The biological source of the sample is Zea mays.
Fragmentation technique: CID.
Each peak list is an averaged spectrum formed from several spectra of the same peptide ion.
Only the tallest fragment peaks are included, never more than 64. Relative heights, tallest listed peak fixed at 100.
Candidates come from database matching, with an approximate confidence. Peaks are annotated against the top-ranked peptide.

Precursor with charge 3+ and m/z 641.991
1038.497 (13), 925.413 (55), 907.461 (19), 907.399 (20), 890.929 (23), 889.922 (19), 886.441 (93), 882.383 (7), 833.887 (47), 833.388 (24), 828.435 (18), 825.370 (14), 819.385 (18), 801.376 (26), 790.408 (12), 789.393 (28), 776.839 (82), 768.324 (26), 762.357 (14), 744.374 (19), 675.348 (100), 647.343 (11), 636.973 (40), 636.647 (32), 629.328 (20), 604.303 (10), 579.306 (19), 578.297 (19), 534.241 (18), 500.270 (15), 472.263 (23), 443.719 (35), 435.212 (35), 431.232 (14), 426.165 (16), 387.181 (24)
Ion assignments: 675.348 y6+, 886.441 y8+, 925.413 b8+, 443.719 y8++, 435.212 y8-NH3++, 789.393 y7+, 387.181 b4+, 472.263 a5+, 629.328 b6-H2O+, 907.399 b8-H2O+, 578.297 y5+, 426.165 internal FYD, 500.270 b5+, 431.232 y4+, 1038.497 b9+, 790.408 y7+ 13C, 647.343 b6+
Peptide: LDGTLFYDIPNPFQAGR
Probability: 99%
Competing matches: nothing close
Formula: C89H130N22O26; Calculated monoisotopic mass: 1922.9527 Da; Cleavages seen: 9 of 16